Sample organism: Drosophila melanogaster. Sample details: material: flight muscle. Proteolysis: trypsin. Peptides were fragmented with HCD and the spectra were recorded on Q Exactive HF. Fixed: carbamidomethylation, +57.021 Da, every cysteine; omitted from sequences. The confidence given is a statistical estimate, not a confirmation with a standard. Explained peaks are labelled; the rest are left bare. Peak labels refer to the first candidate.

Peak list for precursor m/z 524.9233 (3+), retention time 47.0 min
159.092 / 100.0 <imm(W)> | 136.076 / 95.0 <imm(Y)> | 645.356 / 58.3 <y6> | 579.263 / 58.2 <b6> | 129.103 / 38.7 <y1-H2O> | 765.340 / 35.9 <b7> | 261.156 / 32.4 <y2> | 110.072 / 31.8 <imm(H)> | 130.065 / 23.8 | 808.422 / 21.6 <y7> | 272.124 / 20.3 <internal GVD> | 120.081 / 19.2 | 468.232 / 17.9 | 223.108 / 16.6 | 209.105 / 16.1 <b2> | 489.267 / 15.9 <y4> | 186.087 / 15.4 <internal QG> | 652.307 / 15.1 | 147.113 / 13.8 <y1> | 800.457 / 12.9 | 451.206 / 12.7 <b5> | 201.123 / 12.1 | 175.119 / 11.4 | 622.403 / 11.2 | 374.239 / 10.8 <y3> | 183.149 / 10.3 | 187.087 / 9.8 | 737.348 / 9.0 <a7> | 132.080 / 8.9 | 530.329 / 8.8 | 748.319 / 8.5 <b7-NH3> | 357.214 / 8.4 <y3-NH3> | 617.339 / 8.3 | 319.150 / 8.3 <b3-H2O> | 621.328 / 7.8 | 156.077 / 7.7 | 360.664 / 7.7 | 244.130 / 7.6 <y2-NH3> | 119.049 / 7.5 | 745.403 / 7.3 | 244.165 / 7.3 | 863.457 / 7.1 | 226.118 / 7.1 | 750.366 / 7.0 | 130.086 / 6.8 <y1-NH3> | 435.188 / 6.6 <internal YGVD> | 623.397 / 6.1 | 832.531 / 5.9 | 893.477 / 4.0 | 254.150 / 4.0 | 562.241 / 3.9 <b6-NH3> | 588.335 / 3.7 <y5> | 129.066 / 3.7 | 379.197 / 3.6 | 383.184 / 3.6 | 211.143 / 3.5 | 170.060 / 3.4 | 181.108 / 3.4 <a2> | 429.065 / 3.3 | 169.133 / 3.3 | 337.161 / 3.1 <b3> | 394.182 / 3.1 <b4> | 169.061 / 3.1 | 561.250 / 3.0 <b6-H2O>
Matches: {"HAQGGQWYGVDINK": "99%"}
Modifications: none
Formula: C70H101N21O21
Precursor mass error: -0.0 ppm
Explained intensity: 68%
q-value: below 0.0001
From protein: T-complex protein 1 subunit eta (CCT7, Q9VHL2)
Residues: 467-480
Precursor neutral mass: 1571.748 Da